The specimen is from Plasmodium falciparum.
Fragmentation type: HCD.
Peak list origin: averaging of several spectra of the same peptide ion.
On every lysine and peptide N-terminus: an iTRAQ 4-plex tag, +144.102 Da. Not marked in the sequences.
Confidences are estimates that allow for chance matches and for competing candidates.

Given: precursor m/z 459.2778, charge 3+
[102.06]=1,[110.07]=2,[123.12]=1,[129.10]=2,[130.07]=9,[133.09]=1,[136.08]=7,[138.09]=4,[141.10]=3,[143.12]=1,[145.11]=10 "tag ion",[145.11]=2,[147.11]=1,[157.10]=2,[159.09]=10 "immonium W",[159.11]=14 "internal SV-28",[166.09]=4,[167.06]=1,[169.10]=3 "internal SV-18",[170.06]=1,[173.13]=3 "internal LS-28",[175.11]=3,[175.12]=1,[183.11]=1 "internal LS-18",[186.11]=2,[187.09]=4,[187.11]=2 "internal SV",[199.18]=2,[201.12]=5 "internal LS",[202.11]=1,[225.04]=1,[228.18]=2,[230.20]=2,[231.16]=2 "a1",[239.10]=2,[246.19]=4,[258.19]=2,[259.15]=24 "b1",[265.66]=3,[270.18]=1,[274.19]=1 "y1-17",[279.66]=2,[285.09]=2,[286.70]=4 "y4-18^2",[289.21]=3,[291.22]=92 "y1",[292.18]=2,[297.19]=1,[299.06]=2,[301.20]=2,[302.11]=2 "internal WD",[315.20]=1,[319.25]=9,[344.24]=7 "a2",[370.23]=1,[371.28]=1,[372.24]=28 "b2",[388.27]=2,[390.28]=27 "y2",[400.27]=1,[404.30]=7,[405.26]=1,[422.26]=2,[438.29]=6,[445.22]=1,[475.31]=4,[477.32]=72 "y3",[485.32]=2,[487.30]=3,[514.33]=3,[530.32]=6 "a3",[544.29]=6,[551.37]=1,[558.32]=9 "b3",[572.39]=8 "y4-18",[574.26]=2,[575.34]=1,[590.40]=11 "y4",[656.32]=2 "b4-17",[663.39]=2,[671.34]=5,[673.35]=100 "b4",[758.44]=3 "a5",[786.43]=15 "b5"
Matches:
1. NIWDLLSVK 0.99
Mods: only the fixed ones; Molecular formula: C59[13C]6H106N14[15N]2O16; Intensity explained: 75%; Order not shown by the fragments: none